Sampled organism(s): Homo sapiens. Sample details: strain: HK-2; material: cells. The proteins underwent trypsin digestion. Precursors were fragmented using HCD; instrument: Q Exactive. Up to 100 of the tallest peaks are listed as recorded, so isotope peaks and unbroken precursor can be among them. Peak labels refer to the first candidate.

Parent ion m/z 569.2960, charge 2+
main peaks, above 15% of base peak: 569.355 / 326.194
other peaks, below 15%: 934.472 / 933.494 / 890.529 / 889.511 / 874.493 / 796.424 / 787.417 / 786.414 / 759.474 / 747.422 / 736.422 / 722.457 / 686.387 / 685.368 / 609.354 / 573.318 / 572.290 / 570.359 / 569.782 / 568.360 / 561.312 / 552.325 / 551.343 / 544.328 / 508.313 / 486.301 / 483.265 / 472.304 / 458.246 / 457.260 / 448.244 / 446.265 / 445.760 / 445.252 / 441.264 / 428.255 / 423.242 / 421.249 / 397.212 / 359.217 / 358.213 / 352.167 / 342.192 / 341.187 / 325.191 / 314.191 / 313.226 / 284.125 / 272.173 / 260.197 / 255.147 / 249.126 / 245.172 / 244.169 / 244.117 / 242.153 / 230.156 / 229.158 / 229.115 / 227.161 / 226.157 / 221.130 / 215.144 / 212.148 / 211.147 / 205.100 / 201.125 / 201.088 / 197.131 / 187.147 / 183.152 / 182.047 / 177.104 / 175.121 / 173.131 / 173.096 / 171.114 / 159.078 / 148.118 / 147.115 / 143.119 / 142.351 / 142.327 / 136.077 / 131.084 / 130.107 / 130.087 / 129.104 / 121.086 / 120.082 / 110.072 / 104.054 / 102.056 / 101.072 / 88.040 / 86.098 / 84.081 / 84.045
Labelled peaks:
m/z 84.045: imm. Q-NH3
m/z 86.098: imm. L/I
m/z 88.040: imm. D
m/z 101.072: imm. Q
m/z 120.082: imm. F
m/z 121.086: imm. F isotope
m/z 175.121: y1
m/z 177.104: a2
m/z 205.100: b2
m/z 255.147: y2-NH3
m/z 272.173: y2
m/z 352.167: b3
m/z 457.260: y4
m/z 458.246: y8-H2O++
m/z 572.290: y5
m/z 685.368: y6
m/z 786.414: y7
m/z 787.417: y7 isotope
m/z 933.494: y8
Putative peptide: GFFTLDGQPR, 0.99
Theoretical neutral mass: 1136.5615 Da | Precursor mass error: +14.0 ppm | Explained intensity: 19% | Bond coverage: 7 of 9 | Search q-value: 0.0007 | Peptide ends: one end was not made by the enzyme